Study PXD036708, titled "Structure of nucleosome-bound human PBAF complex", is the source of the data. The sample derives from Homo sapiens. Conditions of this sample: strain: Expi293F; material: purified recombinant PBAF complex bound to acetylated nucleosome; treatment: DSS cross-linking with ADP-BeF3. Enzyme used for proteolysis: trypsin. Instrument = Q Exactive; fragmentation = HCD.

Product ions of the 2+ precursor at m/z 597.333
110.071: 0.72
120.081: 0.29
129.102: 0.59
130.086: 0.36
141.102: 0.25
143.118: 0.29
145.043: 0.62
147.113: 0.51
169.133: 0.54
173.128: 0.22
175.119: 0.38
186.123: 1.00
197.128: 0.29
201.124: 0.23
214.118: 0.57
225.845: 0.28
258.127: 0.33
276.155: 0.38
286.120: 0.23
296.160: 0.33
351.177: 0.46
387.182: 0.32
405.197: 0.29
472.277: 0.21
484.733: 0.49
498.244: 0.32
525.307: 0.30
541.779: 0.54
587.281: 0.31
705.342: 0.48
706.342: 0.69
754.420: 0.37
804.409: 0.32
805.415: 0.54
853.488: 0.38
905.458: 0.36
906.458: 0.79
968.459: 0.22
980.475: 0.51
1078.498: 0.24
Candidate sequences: {"GSPVVTHDLLR": 0.99}
Molecular formula: C52H88N16O16
Calculated monoisotopic mass: 1192.6564 Da
Matched intensity: 21%
Bond coverage: 5 of 10
Source protein: E3 ubiquitin-protein ligase HECTD1 (HECTD1, Q9ULT8)
Measured neutral mass: 1192.651 Da
Residues whose order the peaks leave open: G1-S2, P3-V4, T6-L9
Identified fragments: 110.071 is imm. H, 175.119 is y(1), 214.118 is a(3), 525.307 is y(9)++, 754.420 is y(6), 853.488 is y(7), 906.458 is b(9)